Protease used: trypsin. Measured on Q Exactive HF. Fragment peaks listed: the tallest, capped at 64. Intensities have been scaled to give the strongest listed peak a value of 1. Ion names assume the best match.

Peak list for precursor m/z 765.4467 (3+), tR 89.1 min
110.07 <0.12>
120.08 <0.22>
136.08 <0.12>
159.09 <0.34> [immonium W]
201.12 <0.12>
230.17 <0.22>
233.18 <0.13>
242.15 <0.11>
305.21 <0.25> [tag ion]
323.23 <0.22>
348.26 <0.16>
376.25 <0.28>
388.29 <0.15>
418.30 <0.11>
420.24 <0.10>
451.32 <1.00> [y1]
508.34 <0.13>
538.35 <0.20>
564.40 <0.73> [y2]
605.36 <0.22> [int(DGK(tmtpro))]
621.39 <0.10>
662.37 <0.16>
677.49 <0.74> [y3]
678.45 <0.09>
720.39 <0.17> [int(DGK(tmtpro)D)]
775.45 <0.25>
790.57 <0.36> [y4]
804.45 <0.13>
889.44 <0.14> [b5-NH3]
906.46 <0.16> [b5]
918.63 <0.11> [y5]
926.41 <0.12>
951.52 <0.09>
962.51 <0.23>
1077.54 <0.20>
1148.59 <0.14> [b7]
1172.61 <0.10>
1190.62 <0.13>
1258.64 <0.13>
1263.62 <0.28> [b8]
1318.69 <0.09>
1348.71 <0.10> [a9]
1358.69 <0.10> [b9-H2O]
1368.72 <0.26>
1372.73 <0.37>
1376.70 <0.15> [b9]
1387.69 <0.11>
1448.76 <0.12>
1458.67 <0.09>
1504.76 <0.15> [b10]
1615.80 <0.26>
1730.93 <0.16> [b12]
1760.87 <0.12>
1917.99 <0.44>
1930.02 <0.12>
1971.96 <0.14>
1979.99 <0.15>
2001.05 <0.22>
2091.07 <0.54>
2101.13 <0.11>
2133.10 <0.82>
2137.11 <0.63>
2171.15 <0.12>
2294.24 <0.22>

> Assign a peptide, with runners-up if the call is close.
1) WDGK(tmtpro)DLEDLQILIK(tmtpro) | 0.99

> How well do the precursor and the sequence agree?
By calculation the m/z is 765.4466, which means an error of +0.2 ppm.

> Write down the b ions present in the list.
b5, b7, b8, b9, b10 and b12.

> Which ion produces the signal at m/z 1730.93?
What appears at m/z 1730.93 is b12, namely the first 12 residues (WDGKDLEDLQIL), charge 1+.

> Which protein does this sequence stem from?
Aconitate hydratase, mitochondrial (Aco2, Q9ER34), residues 574 to 587.